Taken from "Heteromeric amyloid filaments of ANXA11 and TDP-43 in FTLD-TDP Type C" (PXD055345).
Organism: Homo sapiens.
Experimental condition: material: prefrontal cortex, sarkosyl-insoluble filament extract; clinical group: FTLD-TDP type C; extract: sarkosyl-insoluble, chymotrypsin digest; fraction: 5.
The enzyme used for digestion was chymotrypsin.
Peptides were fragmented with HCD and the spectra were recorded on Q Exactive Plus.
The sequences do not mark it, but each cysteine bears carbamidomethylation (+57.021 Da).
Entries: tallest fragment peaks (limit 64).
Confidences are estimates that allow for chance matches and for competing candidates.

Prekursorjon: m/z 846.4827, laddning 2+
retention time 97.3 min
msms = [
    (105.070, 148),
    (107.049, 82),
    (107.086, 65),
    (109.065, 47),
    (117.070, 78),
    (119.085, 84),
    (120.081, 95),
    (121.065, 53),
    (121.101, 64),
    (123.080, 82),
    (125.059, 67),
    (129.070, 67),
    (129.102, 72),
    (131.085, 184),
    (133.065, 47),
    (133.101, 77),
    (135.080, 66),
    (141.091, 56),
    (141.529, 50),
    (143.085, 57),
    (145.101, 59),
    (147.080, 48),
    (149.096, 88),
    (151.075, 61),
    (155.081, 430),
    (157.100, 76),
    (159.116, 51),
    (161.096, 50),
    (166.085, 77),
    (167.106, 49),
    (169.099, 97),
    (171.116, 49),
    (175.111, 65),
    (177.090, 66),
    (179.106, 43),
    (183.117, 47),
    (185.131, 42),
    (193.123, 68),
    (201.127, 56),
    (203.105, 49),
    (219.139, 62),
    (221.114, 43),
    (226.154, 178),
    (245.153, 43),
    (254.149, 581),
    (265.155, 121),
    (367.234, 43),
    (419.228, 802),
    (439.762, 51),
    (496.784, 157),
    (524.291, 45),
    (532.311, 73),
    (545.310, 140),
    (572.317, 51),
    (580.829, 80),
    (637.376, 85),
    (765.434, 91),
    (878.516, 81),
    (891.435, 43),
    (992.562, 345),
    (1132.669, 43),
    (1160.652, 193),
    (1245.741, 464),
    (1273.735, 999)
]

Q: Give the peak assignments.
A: 166.085: y1 +F | 265.155: y2 +V | 419.228: y4 +PG | 532.311: y5 +L | 524.291: b5 | 637.376: b6 +L | 765.434: b7 +Q | 878.516: b8 +L | 439.762: b8++ | 992.562: b9 +N | 496.784: b9++ | 545.310: b10++ +P | 1160.652: b11 +A | 580.829: b11++ | 1273.735: b12 +L | 572.317: b11-NH3++ | 1245.741: a12 | 155.081: internal-PG | 254.149: internal-PGV | 367.234: internal-LPGV | 120.081: Imm-F

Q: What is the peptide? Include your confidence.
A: RGNPVLQLNPALPGVF, 0.99

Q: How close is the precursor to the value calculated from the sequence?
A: The m/z calculates to 846.4832, so the error is -0.6 ppm.

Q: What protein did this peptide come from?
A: V-type proton ATPase 116 kDa subunit a 1 (ATP6V0A1, Q93050), residues 495 to 510.